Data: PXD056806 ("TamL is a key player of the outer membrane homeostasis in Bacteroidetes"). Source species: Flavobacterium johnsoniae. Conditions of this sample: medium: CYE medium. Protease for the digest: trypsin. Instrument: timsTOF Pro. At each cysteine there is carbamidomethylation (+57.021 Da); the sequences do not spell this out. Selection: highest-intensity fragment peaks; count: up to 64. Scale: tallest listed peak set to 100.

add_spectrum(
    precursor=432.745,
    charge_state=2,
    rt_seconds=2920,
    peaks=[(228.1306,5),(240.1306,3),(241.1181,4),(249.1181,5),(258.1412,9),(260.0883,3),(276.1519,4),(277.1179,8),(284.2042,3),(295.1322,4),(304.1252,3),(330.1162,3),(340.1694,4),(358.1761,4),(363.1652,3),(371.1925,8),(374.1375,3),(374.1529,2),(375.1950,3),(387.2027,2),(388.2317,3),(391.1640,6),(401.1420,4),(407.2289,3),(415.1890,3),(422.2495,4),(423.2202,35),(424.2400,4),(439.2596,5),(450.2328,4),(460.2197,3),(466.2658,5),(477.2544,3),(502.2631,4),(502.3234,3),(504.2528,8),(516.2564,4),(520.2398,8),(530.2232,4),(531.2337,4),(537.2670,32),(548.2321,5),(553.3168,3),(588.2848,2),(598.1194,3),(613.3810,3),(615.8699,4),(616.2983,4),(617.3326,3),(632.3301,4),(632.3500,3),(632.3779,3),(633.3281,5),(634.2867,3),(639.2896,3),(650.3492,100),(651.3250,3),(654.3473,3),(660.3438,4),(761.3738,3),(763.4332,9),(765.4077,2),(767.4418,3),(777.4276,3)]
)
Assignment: TLLNFEK
Confidence: 0.99
Mods: none; Molecular formula: C40H65N9O12; Calculated mass: 863.4753 Da; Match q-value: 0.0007; Source protein: Uncharacterized protein (SAMN05444388_103277, A0A1M5KZI2); Residues: 237-243; Protein's organism: Flavobacterium johnsoniae; Precursor neutral mass: 863.475 Da; Order taken from the database: E6-K7
Fragment ions:
y2-H2O 258.1412
y2 276.1519
int(FE) 277.1179
y3 423.2202
y4-NH3 520.2398
y4 537.2670
y5-H2O 632.3500
y5-NH3 633.3281
y5 650.3492
y6 763.4332